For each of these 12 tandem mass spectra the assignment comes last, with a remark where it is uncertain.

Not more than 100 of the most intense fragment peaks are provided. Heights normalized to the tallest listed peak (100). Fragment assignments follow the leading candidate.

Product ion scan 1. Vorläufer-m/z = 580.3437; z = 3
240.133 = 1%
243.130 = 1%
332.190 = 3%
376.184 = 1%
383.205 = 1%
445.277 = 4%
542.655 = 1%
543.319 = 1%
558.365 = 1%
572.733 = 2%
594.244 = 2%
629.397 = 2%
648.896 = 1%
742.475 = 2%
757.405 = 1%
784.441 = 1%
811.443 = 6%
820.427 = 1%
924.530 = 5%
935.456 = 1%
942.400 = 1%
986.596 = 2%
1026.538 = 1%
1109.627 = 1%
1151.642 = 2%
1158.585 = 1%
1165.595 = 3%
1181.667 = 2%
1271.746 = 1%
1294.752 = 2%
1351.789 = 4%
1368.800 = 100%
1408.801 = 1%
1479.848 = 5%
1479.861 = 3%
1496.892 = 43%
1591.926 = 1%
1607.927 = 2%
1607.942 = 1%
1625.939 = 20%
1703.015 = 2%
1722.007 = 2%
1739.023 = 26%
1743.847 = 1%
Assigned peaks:
332.190,y4
445.277,y5
558.365,y6
629.397,y7
742.475,y8
986.596,y10
1271.746,y12
1368.800,y13
1496.892,y14
1625.939,y15
1181.667,b10
1294.752,b11
1479.861,y14-NH3
1607.927,y15-H2O
1739.023,precursor
383.205,PER internal
Suggested sequence: LEKPERPFLAILGGAK 0.99
Modifications: none
Calculated monoisotopic mass: 1738.0141 Da
Protein: Phosphoglycerate kinase 2 (Pgk2, P09041)

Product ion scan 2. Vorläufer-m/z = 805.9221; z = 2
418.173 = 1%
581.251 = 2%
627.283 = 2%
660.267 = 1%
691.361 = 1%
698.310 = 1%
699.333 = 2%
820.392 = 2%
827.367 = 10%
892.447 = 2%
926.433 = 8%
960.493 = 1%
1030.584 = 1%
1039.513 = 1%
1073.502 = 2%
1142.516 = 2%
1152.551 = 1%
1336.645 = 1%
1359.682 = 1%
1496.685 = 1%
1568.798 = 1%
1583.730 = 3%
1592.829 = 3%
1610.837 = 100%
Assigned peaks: no assignments
Suggested sequence: unknown

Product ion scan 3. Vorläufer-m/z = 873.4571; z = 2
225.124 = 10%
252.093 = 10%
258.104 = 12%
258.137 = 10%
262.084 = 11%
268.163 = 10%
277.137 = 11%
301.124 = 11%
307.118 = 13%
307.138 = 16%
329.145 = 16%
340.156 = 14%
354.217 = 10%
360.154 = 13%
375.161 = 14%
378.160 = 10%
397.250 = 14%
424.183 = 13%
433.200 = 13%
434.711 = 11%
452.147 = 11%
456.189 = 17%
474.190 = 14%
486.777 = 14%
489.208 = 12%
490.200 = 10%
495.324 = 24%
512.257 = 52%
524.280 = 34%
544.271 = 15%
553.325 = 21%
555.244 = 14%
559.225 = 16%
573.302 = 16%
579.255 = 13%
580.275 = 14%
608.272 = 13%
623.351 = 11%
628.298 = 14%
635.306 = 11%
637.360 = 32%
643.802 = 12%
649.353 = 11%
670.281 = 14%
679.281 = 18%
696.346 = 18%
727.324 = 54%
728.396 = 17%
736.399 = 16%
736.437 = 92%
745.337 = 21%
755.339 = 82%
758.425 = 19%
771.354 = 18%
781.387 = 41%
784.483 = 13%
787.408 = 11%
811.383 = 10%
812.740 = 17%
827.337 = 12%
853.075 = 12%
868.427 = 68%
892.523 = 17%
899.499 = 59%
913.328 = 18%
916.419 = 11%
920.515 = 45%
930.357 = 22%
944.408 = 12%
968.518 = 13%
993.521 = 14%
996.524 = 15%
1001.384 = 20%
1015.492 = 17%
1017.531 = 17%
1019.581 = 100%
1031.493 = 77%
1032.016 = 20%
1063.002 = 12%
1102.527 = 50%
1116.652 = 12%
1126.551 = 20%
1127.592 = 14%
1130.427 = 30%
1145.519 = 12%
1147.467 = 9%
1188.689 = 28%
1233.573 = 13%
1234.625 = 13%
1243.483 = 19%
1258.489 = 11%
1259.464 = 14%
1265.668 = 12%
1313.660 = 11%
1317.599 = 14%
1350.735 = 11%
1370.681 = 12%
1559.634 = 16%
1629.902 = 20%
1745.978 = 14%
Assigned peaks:
727.324,y6
354.217,b4
920.515,b9
1019.581,b10
1116.652,b11
1350.735,b13
378.160,y3-H2O
892.523,a9
Suggested sequence: KGPAPLNLEVPAYEFT 0.55; else none of these 0.45

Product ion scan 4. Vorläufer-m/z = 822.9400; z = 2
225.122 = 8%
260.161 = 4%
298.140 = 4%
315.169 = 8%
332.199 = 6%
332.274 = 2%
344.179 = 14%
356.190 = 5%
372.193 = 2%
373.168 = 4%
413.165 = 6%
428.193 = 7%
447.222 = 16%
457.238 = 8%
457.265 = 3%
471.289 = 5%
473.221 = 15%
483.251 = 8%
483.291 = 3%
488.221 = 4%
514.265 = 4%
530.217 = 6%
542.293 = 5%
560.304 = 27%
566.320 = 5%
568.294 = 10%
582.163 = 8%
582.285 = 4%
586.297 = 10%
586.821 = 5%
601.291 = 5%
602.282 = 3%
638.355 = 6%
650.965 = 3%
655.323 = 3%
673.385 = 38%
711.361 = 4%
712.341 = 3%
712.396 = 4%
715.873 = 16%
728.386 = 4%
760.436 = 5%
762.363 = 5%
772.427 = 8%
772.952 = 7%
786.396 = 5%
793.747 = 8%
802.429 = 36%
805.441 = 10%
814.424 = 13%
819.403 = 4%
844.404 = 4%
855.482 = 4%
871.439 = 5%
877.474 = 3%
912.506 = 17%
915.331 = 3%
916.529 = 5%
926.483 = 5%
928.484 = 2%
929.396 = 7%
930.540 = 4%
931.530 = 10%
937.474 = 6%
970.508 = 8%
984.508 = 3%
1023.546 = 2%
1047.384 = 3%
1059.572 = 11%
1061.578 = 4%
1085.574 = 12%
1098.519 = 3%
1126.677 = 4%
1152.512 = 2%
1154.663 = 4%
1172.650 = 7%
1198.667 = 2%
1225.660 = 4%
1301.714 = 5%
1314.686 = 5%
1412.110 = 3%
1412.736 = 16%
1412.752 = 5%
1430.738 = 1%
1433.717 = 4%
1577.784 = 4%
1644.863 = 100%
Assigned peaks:
332.199,y3
447.222,y4
560.304,y5
673.385,y6
802.429,y7
930.540,y8
1059.572,y9
1172.650,y10
586.821,y10++
1301.714,y11
1430.738,y12
715.873,y12++
772.427,y13++
344.179,b3
473.221,b4
586.297,b5
1085.574,b9
1198.667,b10
315.169,y3-NH3
912.506,y8-H2O
1154.663,y10-H2O
1412.736,y12-H2O
568.294,b5-H2O
814.424,precursor-NH3++
1644.863,precursor
Suggested sequence: TIEELEKELLN[+0.9840]GQK 0.98
Modifications: deamidation on N11
Calculated monoisotopic mass: 1643.8618 Da
Protein: Glycerol-3-phosphate dehydrogenase 1-like protein (Gpd1l, Q3ULJ0)

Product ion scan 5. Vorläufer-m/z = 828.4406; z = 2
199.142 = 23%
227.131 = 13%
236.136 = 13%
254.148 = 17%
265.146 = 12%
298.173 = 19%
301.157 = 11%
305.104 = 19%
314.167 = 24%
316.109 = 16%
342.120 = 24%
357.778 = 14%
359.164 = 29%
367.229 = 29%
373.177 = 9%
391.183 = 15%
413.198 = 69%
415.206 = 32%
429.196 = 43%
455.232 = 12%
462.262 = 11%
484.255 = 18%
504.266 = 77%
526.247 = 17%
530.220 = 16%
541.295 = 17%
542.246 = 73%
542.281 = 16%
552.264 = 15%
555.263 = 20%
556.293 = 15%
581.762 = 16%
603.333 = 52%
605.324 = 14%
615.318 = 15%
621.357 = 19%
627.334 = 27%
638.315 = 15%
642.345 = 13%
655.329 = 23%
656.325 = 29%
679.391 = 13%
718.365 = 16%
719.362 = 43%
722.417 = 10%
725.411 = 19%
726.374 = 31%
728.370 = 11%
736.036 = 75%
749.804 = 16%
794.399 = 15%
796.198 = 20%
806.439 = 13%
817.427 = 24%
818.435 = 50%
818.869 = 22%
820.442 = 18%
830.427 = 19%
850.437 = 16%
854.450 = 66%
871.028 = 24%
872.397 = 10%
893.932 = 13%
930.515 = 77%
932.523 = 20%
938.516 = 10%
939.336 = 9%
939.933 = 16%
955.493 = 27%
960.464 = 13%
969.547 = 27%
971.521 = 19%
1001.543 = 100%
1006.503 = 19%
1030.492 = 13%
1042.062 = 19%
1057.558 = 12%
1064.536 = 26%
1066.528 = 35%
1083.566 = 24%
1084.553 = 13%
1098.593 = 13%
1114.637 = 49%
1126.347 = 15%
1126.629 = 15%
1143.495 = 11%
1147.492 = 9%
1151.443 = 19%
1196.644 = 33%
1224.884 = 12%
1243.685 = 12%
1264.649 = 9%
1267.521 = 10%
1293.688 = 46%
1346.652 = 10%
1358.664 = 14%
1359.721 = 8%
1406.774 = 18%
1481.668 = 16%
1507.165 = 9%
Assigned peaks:
391.183,y3
504.266,y4
603.333,y5
718.365,y6
817.427,y7
930.515,y8
1001.543,y9
1114.637,y10
1243.685,y11
298.173,b3
413.198,b4
542.246,b5
655.329,b6
726.374,b7
938.516,b9
373.177,y3-H2O
199.142,a2
627.334,a6
429.196,LADE internal
Suggested sequence: [+26.0157]-SLADELALVDVLEDK 0.90
Modifications: an acetaldehyde adduct on the N-terminus
Calculated monoisotopic mass: 1654.8665 Da
Protein: L-lactate dehydrogenase B chain (Ldhb, P16125)

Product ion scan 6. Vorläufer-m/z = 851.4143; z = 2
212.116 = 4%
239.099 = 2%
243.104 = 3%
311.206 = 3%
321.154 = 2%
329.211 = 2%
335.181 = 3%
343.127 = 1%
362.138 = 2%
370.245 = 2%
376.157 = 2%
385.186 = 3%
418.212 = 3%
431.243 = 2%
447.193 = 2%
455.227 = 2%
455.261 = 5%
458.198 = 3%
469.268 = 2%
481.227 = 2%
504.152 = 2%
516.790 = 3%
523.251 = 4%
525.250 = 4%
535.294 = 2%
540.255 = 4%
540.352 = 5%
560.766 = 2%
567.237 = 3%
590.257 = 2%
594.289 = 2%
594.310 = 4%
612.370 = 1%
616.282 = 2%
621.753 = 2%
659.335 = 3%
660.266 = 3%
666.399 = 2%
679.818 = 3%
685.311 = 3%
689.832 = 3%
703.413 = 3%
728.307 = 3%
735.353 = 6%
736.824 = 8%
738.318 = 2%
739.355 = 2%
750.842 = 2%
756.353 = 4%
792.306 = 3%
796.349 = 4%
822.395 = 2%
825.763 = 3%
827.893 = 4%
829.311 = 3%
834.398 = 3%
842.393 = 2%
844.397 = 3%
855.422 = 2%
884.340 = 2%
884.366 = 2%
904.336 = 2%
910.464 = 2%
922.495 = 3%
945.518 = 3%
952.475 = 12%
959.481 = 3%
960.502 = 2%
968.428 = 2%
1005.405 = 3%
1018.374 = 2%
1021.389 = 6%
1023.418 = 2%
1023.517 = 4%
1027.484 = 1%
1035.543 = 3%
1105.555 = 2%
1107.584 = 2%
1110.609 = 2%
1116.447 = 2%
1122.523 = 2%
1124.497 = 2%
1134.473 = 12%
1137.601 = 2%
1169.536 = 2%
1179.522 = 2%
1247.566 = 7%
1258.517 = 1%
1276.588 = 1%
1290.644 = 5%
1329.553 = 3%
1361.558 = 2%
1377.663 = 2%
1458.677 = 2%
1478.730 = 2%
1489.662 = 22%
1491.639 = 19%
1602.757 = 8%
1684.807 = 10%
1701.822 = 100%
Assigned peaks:
523.251,y5
660.266,y6
1021.389,y9
1134.473,y10
1247.566,y11
1489.662,y13
1602.757,y14
455.261,b4
1116.447,y10-H2O
736.824,y13-NH3++
842.393,precursor-H2O++
1701.822,precursor
Suggested sequence: VINQILTEMDGMSTK with a sodium ion in place of a proton (+21.982 Da); the site is not settled 0.90
Protein: Transitional endoplasmic reticulum ATPase (Vcp, Q01853)

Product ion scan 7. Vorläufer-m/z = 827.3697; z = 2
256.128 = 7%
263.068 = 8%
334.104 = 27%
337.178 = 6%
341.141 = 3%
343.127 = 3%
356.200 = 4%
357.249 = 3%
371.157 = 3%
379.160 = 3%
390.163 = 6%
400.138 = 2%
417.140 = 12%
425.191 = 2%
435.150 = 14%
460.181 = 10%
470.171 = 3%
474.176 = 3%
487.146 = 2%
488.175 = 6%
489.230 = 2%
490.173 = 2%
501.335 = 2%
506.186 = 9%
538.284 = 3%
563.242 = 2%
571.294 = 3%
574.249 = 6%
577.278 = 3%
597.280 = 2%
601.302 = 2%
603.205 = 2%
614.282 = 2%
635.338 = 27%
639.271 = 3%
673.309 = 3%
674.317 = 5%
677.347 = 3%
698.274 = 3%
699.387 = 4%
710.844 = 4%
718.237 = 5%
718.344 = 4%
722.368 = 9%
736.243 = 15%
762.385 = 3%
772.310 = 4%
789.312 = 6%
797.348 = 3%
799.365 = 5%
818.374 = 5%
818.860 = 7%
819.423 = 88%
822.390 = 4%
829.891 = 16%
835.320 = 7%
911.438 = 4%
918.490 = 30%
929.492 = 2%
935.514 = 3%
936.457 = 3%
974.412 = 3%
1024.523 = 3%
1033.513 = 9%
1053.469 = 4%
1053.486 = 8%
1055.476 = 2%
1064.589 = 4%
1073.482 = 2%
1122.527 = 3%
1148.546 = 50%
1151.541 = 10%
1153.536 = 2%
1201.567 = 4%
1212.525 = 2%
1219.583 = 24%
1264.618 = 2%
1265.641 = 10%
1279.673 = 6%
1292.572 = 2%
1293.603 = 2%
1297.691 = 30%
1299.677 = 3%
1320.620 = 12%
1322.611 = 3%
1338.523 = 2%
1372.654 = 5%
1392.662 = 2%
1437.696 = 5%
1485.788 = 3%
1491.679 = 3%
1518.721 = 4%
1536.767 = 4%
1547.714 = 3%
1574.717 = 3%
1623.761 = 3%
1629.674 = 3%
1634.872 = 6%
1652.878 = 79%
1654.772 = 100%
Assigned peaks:
538.284,y4
635.338,y5
722.368,y6
819.423,y7
918.490,y8
1033.513,y9
1148.546,y10
1219.583,y11
1320.620,y12
263.068,b2
334.104,b3
435.150,b4
506.186,b5
736.243,b7
835.320,b8
1201.567,y11-H2O
417.140,b4-H2O
488.175,b5-H2O
603.205,b6-H2O
718.237,b7-H2O
818.374,precursor-H2O++
818.860,precursor-NH3++
390.163,PYE internal
489.230,PYEV internal
574.249,PSPYE internal
Suggested sequence: M[+15.9949]DATAN[+0.9840]DVPSPYEVK 0.99
Modifications: oxidation on M1 and deamidation on N6
Calculated monoisotopic mass: 1652.7240 Da
Protein: Protein disulfide-isomerase A3 (Pdia3, P27773)

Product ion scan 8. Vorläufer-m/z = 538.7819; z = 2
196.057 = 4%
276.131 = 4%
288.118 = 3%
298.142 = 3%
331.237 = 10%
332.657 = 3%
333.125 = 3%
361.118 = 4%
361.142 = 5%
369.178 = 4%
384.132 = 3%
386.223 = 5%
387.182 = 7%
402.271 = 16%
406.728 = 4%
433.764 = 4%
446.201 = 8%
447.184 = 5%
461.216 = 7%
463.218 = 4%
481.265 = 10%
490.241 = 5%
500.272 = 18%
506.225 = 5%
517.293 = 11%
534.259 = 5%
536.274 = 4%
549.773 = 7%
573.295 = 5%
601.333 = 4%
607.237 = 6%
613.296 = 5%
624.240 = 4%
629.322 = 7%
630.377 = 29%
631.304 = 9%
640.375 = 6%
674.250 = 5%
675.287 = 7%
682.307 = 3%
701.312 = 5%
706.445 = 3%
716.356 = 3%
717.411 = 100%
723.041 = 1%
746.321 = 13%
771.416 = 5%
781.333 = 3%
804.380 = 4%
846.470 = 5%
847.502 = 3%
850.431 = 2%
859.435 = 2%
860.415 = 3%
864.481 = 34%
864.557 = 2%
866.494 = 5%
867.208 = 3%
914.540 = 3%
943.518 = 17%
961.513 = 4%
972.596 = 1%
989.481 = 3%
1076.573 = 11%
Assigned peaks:
331.237,y3
402.271,y4
517.293,y5
630.377,y6
717.411,y7
864.481,y8
961.513,y9
481.265,y9++
447.184,b4
675.287,b6
746.321,b7
859.435,b8
500.272,y5-NH3
846.470,y8-H2O
943.518,y9-H2O
387.182,SLDA internal
463.218,FSLD internal
631.304,PFSLDA internal
Suggested sequence: DPFSLDALAK 0.99
Modifications: none
Calculated monoisotopic mass: 1075.5550 Da
Protein: T-complex protein 1 subunit zeta (Cct6a, P80317)

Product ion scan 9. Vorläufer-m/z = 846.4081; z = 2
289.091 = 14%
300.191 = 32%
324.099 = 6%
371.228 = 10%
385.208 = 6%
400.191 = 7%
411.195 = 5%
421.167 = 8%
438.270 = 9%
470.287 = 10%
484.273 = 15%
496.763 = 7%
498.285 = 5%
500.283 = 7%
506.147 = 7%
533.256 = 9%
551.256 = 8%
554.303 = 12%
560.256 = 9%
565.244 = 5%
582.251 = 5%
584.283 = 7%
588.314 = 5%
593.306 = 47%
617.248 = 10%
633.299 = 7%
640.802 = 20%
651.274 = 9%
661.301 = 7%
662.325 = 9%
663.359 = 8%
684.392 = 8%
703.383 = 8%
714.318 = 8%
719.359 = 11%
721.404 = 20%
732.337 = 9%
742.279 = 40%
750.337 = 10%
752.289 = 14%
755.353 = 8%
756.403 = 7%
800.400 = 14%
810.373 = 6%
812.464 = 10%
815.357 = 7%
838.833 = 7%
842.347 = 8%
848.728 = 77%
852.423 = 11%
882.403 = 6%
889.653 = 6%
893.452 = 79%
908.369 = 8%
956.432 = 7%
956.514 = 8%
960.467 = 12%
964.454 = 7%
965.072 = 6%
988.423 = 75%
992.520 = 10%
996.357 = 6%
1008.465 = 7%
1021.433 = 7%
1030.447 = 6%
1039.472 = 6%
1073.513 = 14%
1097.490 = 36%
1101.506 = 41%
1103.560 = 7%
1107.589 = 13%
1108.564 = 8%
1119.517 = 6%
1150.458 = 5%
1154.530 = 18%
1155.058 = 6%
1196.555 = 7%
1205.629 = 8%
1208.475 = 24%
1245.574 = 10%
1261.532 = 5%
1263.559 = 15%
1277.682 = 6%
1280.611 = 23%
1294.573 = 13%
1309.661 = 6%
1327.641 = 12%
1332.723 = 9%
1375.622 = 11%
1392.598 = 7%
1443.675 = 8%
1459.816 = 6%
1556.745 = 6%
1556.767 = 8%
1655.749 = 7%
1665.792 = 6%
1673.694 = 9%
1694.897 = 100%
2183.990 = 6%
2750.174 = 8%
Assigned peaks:
371.228,y4
960.467,y9
300.191,b3
732.337,b7
1392.598,b13
1261.532,y12-NH3
554.303,b6-H2O
714.318,b7-H2O
815.357,b8-H2O
1030.447,b10-H2O
1375.622,b13-NH3
Suggested sequence: IVSNASC[+57.0215]TTNC[+57.0215]LAPLA 0.70; else none of these 0.30

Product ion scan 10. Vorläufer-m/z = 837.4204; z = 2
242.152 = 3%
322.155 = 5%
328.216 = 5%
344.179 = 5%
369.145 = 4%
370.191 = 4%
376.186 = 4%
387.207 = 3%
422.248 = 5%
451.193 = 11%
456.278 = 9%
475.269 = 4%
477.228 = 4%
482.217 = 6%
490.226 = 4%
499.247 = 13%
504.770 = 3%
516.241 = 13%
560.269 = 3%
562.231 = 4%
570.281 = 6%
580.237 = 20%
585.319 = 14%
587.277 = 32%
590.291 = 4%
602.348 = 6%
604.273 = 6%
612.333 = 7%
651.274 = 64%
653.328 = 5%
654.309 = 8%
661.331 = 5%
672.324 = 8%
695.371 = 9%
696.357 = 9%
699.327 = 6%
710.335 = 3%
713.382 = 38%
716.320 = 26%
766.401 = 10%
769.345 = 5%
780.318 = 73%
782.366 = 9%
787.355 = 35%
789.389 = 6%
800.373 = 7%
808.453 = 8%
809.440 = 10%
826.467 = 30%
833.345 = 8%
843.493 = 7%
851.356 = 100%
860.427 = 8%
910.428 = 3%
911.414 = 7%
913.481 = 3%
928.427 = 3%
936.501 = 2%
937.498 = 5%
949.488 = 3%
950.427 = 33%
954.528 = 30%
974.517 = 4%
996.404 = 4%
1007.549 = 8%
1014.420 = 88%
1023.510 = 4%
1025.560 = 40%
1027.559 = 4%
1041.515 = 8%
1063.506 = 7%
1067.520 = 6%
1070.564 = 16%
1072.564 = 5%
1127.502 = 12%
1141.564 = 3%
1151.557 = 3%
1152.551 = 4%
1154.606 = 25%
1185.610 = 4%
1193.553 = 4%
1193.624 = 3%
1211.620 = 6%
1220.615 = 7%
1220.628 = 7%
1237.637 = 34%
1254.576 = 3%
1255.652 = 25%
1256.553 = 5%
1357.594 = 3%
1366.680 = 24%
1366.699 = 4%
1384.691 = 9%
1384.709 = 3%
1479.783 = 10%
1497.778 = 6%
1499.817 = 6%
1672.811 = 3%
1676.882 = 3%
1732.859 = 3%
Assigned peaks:
475.269,y4
590.291,y5
661.331,y6
789.389,y7
860.427,y8
1070.564,y10
376.186,b3
490.226,b4
604.273,b5
1067.520,b10-NH3
Suggested sequence: N[+0.9840]FINNPLAQADWAAK 0.50; else NFIN[+0.9840]NPLAQADWAAK 0.20; else none of these 0.30
The site of the modification is ambiguous.

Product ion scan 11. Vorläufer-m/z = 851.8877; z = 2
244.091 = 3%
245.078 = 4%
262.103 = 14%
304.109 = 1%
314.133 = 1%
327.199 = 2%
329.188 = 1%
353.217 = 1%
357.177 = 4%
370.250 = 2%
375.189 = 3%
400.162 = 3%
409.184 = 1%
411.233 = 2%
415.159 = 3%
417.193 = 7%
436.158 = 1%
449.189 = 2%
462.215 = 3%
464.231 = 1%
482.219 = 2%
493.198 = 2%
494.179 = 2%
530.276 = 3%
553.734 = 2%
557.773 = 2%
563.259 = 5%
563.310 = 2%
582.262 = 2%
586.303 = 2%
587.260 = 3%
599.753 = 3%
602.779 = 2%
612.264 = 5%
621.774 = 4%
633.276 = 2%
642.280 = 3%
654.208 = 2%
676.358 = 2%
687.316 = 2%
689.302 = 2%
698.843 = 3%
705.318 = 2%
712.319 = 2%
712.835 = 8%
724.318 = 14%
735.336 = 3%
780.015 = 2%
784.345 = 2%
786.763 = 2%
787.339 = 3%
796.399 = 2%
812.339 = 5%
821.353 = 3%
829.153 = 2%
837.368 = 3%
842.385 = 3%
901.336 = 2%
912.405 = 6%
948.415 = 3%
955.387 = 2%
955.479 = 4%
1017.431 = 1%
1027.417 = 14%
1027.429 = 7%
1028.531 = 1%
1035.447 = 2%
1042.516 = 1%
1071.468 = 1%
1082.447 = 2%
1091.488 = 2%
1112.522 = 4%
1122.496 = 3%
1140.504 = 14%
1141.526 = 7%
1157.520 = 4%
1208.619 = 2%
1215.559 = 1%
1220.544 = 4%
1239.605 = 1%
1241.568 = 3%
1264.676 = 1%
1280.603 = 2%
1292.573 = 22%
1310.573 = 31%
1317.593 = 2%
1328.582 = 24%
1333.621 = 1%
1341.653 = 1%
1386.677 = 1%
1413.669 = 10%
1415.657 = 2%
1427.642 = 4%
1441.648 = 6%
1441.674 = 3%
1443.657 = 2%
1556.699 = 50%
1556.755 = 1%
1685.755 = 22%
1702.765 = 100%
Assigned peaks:
262.103,y2
375.189,y3
462.215,y4
563.259,y5
676.358,y6
1427.642,y13
587.260,b5
724.318,b6
912.405,b8
1027.417,b9
1140.504,b10
1241.568,b11
1328.582,b12
1441.674,b13
1556.699,b14
244.091,y2-H2O
245.078,y2-NH3
357.177,y3-H2O
705.318,y13-H2O++
1122.496,b10-H2O
612.264,b11-H2O++
1310.573,b12-H2O
712.319,b13-H2O++
712.835,b13-NH3++
1413.669,a13
1702.765,precursor
449.189,SSHH internal
Suggested sequence: FQSSHHSTDITSLDQ 0.99
Modifications: none
Calculated monoisotopic mass: 1701.7594 Da
Protein: Endoplasmin (Hsp90b1, P08113)

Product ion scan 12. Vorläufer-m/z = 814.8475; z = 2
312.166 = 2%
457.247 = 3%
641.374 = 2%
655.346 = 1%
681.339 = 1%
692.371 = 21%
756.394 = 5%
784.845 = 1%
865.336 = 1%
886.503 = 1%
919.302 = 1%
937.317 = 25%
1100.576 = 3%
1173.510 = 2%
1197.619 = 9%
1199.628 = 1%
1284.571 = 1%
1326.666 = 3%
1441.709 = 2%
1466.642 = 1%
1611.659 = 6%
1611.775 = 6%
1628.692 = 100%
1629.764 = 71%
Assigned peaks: no assignments
Suggested sequence: none found

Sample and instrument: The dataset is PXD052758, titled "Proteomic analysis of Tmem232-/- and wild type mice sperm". Biological source: Mus musculus. The study asks how loss of the transmembrane protein TMEM232 causes immotile, malformed sperm and male infertility in mice. Sperm from caudal epididymides of three Tmem232 knockout and three wild-type adult mice were compared by TMT-labelled quantitative proteomics. Peptides were generated by digestion with trypsin. The instrument was timsTOF Pro. Fragments with a clear isotope pattern were recalculated as singly charged ions.